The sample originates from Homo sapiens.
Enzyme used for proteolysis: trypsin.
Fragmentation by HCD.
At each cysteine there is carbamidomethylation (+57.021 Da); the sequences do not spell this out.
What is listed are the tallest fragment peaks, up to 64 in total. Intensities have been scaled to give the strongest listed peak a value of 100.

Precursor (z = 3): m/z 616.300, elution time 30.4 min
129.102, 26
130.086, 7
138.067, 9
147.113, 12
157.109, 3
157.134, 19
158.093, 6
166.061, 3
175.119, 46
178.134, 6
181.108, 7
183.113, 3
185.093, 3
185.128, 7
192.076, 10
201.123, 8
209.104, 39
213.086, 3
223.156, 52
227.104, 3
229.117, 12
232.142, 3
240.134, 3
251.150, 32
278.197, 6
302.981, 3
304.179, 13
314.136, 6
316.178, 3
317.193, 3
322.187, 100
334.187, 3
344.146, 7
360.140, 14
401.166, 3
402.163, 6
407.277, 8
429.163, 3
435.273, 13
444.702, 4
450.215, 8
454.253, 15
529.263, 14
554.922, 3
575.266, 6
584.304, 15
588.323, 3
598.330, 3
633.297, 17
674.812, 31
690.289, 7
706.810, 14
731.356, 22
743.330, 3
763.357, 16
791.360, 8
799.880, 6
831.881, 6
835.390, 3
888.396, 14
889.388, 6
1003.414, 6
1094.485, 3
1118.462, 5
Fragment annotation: y1-H2O (157.109); a2 (157.134); y1-NH3 (158.093); y1 (175.119); b2 (185.128); b3-H2O (304.179); y3 (317.193); b3 (322.187); a4 (407.277); b4 (435.273); y7 2+ (450.215); y4 (454.253); y14 3+ (554.922); y11 2+ (633.297); y12-CH4SO 2+ (674.812); y12 2+ (706.810); y13-CH4SO 2+ (731.356); y6 (743.330); y13 2+ (763.357); y14-CH4SO 2+ (799.880); y14 2+ (831.881); y9-NH3 (1094.485)
Best candidate: IAHIM(ox)GPPDRCEHAAR, probability 99%
Chemical formula: C76H123N27O23S2
Calculated mass: 1845.8727 Da
Matched intensity: 48%
Species: Homo sapiens
Neutral mass: 1845.878 Da
Order not shown by the fragments: I1-A2, G6-D9, C11-E12